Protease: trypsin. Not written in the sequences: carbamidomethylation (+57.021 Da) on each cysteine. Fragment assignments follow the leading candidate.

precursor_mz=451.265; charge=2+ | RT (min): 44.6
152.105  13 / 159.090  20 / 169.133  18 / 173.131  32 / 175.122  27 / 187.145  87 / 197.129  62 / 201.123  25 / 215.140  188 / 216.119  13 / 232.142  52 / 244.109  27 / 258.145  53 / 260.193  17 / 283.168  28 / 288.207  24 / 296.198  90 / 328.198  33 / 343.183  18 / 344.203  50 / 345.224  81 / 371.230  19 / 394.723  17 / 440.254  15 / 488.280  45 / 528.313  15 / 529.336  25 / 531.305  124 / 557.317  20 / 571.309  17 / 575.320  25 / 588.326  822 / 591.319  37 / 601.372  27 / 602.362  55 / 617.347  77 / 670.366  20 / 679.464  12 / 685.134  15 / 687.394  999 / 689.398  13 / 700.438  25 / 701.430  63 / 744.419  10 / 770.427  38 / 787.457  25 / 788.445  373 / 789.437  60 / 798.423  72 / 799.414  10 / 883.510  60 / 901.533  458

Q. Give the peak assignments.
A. 175.122 -> y1; 232.142 -> y2; 345.224 -> y3; 531.305 -> y4; 588.326 -> y5; 687.394 -> y6; 344.203 -> y6^2; 788.445 -> y7; 394.723 -> y7^2; 215.140 -> b2; 371.230 -> b4; 557.317 -> b5; 328.198 -> y3-NH3; 571.309 -> y5-NH3; 770.427 -> y7-H2O; 197.129 -> b2-H2O; 296.198 -> b3-H2O; 187.145 -> a2; 901.533 -> precursor; 173.131 -> internal-TV-CO; 201.123 -> internal-TV; 216.119 -> internal-GW-CO; 244.109 -> internal-GW; 258.145 -> internal-TVG; 343.183 -> internal-VGW; 159.090 -> imm W; 789.437 -> y7 13C

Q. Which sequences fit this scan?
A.
1) LTVGWLGR: 0.99

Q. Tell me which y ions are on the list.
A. y1, y2, y3, y4, y5, y6 and y7.